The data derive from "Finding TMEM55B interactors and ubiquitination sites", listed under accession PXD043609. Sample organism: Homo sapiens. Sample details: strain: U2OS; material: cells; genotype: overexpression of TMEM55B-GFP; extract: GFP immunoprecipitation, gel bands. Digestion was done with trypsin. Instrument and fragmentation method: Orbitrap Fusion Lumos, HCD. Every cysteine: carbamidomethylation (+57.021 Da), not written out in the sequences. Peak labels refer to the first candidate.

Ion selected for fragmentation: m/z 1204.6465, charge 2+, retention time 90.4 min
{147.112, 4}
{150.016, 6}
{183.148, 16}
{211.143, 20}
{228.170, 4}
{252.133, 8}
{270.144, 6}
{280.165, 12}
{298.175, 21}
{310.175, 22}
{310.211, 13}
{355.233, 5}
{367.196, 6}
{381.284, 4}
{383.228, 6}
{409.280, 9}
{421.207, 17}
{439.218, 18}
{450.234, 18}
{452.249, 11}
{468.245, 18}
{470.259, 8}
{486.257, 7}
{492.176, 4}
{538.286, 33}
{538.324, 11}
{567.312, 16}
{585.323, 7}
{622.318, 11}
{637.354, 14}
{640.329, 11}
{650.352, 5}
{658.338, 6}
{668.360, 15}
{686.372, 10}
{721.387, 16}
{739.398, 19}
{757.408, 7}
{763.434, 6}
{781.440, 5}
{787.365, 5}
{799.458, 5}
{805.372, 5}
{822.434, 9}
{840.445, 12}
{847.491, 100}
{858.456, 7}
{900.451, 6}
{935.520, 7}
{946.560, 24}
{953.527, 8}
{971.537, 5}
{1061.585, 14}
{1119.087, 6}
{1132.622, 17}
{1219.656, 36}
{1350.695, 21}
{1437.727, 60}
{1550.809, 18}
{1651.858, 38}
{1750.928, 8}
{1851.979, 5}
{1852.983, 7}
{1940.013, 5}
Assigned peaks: 147.112 is y1; 310.175 is y2; 439.218 is y3; 538.286 is y4; 637.354 is y5; 847.491 is y7; 946.560 is y8; 1061.585 is y9; 1132.622 is y10; 1219.656 is y11; 1350.695 is y12; 1437.727 is y13; 1550.809 is y14; 1651.858 is y15; 1750.928 is y16; 1851.979 is y17; 270.144 is b3; 383.228 is b4; 470.259 is b5; 658.338 is b7; 757.408 is b8; 858.456 is b9; 971.537 is b10; 421.207 is y3-H2O; 252.133 is b3-H2O; 452.249 is b5-H2O; 640.329 is b7-H2O; 739.398 is b8-H2O; 840.445 is b9-H2O; 953.527 is b10-H2O; 1852.983 is b19-H2O; 355.233 is a4; 183.148 is internal PL-CO; 211.143 is internal PL; 280.165 is internal PLS-H2O; 298.175 is internal PLS; 310.211 is internal VPL; 409.280 is internal VPLV; 486.257 is internal PLSST; 538.324 is internal PLVVE; 585.323 is internal PLSSTV
Sequence: ATPLSSTVTLSMSADVPLVVEYK (good)
Molecular formula: C107H178N24O36S; Calculated monoisotopic mass: 2407.2556 Da; Precursor mass error: +9.5 ppm; Explained intensity: 78%; Bonds covered: 19 of 22; Source protein: Proliferating cell nuclear antigen (PCNA, P12004); Position in protein: 218-240; Organism: Homo sapiens; Order not shown by the fragments: A1-P3, P17-L18